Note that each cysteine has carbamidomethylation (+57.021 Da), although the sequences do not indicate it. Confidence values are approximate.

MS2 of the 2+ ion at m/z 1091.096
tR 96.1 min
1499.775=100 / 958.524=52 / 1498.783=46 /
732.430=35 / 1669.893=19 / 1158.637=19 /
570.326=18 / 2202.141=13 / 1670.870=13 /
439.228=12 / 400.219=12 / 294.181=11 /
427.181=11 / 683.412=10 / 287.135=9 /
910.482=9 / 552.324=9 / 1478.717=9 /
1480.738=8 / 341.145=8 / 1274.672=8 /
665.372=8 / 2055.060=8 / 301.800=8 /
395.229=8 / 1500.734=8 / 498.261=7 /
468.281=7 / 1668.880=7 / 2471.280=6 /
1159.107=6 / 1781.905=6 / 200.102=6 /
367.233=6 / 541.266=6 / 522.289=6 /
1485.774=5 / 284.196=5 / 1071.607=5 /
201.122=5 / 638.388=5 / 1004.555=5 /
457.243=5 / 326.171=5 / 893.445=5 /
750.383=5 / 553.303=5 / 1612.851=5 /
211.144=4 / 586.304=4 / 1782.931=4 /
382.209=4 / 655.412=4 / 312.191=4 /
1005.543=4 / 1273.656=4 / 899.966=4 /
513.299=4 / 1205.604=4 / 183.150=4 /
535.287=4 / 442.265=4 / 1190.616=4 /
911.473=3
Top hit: LSAQLGLPQDSLPEPIDIFK
Estimated probability: 0.99
Other contenders: none
Modifications: none
Formula: C100H161N23O31
Monoisotopic mass: 2180.1729 Da
Matched intensity: 42%
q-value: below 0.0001
From protein: Protein kinase domain-containing protein (SMACR_02970, A0A8S9A330)
Taxon: Sordaria macrospora
Order not shown by the fragments: L1-S2, A3-Q4, P8-Q9, P13-E14, P15-I16, D17-I18, F19-K20
Fragment ions:
958.524 y8
1498.783 y13
732.430 y6
1158.637 y10
570.326 b6
400.219 b4
294.181 y2
683.412 b7
287.135 int. SAQ
341.145 int. PQD
1668.880 y15
522.289 y4
284.196 int. LGL
1071.607 y9
201.122 b2
326.171 int. PID
553.303 b6-NH3
382.209 b4-H2O
655.412 a7
1005.543 b10-H2O
1273.656 y11
513.299 b5

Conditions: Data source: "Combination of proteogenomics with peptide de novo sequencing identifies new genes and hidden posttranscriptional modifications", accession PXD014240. Sample from Sordaria macrospora. Conditions of this sample: strain: R19027 (wild type); genotype: wild type; genome: PRJNA391581; material: mycelium; time: 7 days; medium: BMM liquid medium; method: trypsin digestion, pH 8. Protein digestion was performed with trypsin.